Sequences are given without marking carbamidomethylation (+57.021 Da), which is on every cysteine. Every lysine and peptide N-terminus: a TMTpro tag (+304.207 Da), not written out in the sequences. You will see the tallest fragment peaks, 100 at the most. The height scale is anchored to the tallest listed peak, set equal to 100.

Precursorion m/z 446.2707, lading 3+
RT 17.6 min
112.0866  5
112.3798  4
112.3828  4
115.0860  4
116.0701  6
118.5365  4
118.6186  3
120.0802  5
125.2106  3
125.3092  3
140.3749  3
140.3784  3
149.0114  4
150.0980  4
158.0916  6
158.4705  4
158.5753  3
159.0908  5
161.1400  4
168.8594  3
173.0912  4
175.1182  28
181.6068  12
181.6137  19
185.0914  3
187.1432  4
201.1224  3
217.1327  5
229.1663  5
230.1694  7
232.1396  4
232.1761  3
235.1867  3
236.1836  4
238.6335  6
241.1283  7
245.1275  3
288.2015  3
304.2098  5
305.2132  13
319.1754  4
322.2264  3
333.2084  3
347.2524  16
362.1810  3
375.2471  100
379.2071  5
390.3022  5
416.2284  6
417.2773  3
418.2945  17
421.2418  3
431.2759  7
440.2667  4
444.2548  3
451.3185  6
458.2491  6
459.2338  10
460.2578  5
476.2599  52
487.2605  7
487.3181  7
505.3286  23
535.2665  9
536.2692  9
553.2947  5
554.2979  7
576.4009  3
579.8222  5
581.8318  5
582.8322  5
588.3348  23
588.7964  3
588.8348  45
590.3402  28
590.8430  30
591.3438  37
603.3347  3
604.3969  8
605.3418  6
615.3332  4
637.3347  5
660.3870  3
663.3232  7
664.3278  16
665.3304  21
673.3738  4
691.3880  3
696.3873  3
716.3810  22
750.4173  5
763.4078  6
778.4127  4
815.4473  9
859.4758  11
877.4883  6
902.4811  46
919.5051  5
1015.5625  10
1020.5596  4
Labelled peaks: 112.0866: immonium R-17; 120.0802: immonium F; 158.0916: y1-17; 175.1182: y1; 232.1396: y2; 238.6335: y4^2; 305.2132: intact tag; 362.1810: y3-17; 379.2071: y3; 390.3022: a1; 418.2945: b1; 431.2759: b5^2; 440.2667: precursor-18^3; 444.2548: internal SVTR; 458.2491: y4-18; 459.2338: y4-17; 460.2578: y8^2; 476.2599: y4; 487.3181: b2-18; 505.3286: b2; 576.4009: a3; 604.3969: b3; 615.3332: y5-17; 716.3810: y6-17; 815.4473: y7-17; 902.4811: y8-17; 919.5051: y8
Plausible peptides:
  LSVTRPFGR: 0.99
Mods: only the fixed ones | Monoisotopic mass: 1335.7948 Da | Precursor error: -3.4 ppm | Matched intensity: 33% | Backbone bonds with an ion: 7 of 8 | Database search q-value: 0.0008 | Source protein: Centriolar coiled-coil protein of 110 kDa (CCP110, O43303) | Location: 774-782 | Taxon: Homo sapiens | Measured neutral mass: 1335.790 Da

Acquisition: Sample source (organism): Homo sapiens. Conditions of this sample: material: Merkel cell carcinoma cells. Proteolytic enzyme: trypsin. Instrument: Orbitrap Eclipse (fragmentation by HCD).